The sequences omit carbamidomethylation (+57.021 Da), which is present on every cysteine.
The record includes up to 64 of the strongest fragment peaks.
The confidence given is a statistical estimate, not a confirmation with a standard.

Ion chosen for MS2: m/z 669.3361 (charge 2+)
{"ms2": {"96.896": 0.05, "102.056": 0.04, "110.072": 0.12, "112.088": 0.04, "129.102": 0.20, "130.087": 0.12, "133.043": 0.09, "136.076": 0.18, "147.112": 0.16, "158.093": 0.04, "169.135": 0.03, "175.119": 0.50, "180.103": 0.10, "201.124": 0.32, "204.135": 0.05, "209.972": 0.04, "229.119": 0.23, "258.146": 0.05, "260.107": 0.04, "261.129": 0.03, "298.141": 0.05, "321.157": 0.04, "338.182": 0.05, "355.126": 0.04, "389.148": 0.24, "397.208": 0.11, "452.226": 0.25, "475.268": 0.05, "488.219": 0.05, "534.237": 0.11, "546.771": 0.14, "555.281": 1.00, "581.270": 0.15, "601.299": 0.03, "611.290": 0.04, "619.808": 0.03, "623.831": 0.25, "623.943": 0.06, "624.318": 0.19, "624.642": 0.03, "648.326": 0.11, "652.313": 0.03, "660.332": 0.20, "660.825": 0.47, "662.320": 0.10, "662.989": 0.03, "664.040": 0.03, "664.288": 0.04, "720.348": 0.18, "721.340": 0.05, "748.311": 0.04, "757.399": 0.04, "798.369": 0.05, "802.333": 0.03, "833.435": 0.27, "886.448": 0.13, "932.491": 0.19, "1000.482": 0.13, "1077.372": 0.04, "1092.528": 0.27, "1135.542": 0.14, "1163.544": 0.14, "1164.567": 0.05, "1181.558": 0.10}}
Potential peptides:
1. VECVLRENYR: near certain
PTMs: only the fixed ones
Explained intensity: 68%
Bonds covered: 9 of 9
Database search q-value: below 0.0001
Precursor neutral mass: 1336.658 Da
Order taken from the database: none
Assignments: [(555.281, "y8++"), (175.119, "y1"), (660.825, "precursor-NH3++"), (201.124, "a2"), (1092.528, "y8-NH3"), (833.435, "y6-NH3"), (452.226, "y3"), (389.148, "b3"), (229.119, "b2"), (660.332, "precursor-H2O++"), (932.491, "y7-NH3"), (136.076, "imm Y"), (720.348, "y5-NH3"), (581.270, "y4"), (1163.544, "b9"), (546.771, "y8-NH3++"), (886.448, "b7"), (1000.482, "b8"), (133.043, "imm C(cam)"), (475.268, "y7++"), (338.182, "y2"), (488.219, "b4"), (757.399, "b6"), (611.290, "y9-NH3++"), (260.107, "int. CV"), (158.093, "y1-NH3"), (102.056, "imm E"), (321.157, "y2-NH3"), (112.088, "imm R-NH3"), (601.299, "b5"), (619.808, "y9++")]

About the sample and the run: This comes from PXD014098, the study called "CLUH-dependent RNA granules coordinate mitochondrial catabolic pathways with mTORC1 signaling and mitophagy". Sample organism: Mus musculus. The sample: material: primary hepatocytes; genotype: liver-specific Cluh knockout. Digestion: trypsin. For these measurements the instrument was Q Exactive and fragmentation was done by HCD.